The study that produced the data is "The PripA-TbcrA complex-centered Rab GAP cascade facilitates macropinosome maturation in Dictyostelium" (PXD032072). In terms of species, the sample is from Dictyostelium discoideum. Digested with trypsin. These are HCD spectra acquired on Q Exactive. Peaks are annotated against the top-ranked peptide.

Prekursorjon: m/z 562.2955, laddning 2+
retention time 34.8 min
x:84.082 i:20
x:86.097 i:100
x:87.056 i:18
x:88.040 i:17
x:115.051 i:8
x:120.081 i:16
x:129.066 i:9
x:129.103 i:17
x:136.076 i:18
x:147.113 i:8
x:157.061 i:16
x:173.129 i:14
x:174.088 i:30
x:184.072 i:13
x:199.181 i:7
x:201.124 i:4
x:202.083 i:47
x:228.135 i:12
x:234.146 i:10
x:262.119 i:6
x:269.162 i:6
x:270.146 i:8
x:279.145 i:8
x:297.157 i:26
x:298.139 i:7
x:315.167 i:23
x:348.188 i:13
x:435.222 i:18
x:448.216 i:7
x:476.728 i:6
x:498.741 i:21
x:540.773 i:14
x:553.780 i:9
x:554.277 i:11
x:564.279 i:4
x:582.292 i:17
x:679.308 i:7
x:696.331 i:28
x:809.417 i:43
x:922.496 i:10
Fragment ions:
* 86.097 = immonium L/I
* 202.083 = b2
* 809.417 = y7
* 174.088 = a2
* 696.331 = y6
* 297.157 = b3-H2O
* 315.167 = b3
* 84.082 = immonium K-NH3
* 435.222 = y4
* 87.056 = a1
* 582.292 = y5
* 129.103 = y1-H2O
* 120.081 = immonium F
* 173.129 = internal-SI-CO
* 184.072 = b2-H2O
* 348.188 = y3
* 228.135 = internal-LN
* 554.277 = p-NH3++ iso1
* 234.146 = y2
* 922.496 = y8
* 553.780 = p-NH3++
* 147.113 = y1
* 298.139 = b3-NH3
* 679.308 = y6-NH3
* 262.119 = internal-NF
* 564.279 = y5-H2O
* 201.124 = internal-SI
ID: NSILNFSNSK (firm, 99%)
Mods: none
Monoisotopic mass: 1122.5669 Da
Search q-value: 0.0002
Species: Dictyostelium discoideum
Observed mass: 1122.576 Da